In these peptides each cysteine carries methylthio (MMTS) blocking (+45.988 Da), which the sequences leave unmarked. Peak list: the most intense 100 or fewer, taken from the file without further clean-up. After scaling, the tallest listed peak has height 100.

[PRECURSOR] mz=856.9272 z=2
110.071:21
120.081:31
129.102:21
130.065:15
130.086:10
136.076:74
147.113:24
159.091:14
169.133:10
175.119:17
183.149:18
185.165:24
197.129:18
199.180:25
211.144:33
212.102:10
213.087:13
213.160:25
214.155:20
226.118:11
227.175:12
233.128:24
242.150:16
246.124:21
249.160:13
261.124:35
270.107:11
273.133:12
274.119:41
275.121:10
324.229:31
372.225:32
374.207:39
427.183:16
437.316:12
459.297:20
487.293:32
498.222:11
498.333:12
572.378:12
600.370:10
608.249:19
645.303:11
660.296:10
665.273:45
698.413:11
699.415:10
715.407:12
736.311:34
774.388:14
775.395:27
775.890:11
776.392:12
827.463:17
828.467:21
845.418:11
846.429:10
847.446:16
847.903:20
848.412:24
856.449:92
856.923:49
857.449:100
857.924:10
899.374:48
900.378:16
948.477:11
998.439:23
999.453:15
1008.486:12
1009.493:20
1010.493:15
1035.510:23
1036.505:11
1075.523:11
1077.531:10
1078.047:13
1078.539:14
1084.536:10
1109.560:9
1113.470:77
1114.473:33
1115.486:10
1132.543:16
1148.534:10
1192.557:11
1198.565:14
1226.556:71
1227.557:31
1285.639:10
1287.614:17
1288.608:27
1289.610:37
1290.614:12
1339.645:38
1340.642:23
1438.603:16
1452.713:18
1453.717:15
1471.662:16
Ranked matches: {"YPLLIDVYAGPCSQK": "confident, 99%"}
Calculated monoisotopic mass: 1711.8314 Da
Error: +5.0 ppm
Explained intensity: 45%
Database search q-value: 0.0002
Source protein: Dipeptidyl peptidase 4 (Dpp4, P14740)
Position in protein: 541-555
Species: Rattus norvegicus
Precursor neutral mass: 1711.840 Da
Order not fixed by the main ion series: P11-Q14
Fragment annotation:
147.113 → y1
608.249 → y5
665.273 → y6
736.311 → y7
899.374 → y8
998.439 → y9
1113.470 → y10
1226.556 → y11
1339.645 → y12
1452.713 → y13
775.395 → y14^2
261.124 → b2
374.207 → b3
487.293 → b4
600.370 → b5
715.407 → b6
129.102 → y1-18
130.086 → y1-17
233.128 → a2
459.297 → a4
572.378 → a5
847.903 → p-18^2
848.412 → p-17^2
856.923 → p^2
226.118 → internal-AGP
324.229 → internal-PLL
136.076 → imm. Y
775.890 → y14^2 iso1
776.392 → y14^2 iso2
900.378 → y8 iso1
1114.473 → y10 iso1
1115.486 → y10 iso2
1227.557 → y11 iso1
1340.642 → y12 iso1
1453.717 → y13 iso1

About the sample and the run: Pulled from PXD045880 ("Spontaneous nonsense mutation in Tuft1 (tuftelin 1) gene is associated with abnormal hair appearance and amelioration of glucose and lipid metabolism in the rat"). The biological material was derived from Rattus norvegicus. Sample details: strain: BXH6 recombinant inbred; material: liver; genotype: Tuft1 nonsense mutant. The proteins were cleaved with trypsin. The peptide ions were fragmented by HCD; the mass spectrometer was Orbitrap Exploris 480.